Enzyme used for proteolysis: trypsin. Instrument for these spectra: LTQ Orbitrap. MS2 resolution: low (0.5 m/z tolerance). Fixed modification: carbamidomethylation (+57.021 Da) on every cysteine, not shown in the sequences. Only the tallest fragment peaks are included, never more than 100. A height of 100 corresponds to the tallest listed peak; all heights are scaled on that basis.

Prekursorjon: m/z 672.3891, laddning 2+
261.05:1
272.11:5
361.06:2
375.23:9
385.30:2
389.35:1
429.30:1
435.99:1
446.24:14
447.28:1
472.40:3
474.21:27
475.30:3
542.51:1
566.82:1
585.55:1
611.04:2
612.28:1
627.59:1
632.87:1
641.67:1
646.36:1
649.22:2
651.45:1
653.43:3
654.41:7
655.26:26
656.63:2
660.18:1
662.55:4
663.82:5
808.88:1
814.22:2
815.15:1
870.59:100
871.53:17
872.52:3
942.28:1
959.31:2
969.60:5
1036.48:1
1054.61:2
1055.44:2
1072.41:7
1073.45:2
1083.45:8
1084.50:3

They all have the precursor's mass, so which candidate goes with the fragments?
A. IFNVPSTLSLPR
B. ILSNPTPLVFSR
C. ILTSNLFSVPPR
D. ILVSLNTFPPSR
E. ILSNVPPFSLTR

A (IFNVPSTLSLPR). b and y ions with a match: 15 for A, 0 for B, 3 for C, 0 for D and 2 for E.

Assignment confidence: very high, 99%
Identified fragments: y2+ at 272.11, b3+ at 375.23, y3+ at 385.30, a4+ at 446.24, y4+ at 472.40, b4+ at 474.21, b4+ isotope at 475.30, y8+ at 870.59, y8+ isotope at 871.53, b9+ at 959.31, y9+ at 969.60, b10+ at 1072.41, b10+ isotope at 1073.45, y10+ at 1083.45, y10+ isotope at 1084.50